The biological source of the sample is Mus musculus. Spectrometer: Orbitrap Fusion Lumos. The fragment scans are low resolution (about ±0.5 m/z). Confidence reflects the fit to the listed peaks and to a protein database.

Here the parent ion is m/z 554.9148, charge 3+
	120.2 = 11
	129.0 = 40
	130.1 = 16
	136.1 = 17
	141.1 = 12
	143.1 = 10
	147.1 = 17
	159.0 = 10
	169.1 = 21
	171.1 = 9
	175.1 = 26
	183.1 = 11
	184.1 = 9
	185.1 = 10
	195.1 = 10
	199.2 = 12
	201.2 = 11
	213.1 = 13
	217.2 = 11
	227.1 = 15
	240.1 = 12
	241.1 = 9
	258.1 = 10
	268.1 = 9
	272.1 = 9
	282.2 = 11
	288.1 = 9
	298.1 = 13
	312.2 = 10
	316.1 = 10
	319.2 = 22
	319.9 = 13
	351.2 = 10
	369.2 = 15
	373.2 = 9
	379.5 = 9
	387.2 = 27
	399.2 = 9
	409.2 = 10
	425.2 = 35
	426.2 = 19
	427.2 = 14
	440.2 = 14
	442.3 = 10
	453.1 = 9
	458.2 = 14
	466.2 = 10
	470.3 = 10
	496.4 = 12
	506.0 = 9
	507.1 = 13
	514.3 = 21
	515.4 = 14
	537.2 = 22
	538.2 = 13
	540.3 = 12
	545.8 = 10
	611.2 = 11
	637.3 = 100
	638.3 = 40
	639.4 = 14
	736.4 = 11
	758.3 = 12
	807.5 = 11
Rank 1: NSDS[+79.9663]AGPFAVPDHLR, 55%; alternatively NS[+79.9663]DSAGPFAVPDHLR, 45%
The doubt is over which residue is modified.
Protein match: E3 ubiquitin-protein ligase TTC3 (Ttc3, O88196)
Marked peaks, taking the likeliest candidate: 120.2 [F immonium]; 175.1 [y_1]; 185.1 [b_2-NH3]; 288.1 [y_2]; 425.2 [y_3]; 540.3 [y_4]; 637.3 [y_5]; 638.3 [y_5 isotope]; 736.4 [y_6]; 758.3 [b_8-H3PO4]; 807.5 [y_7]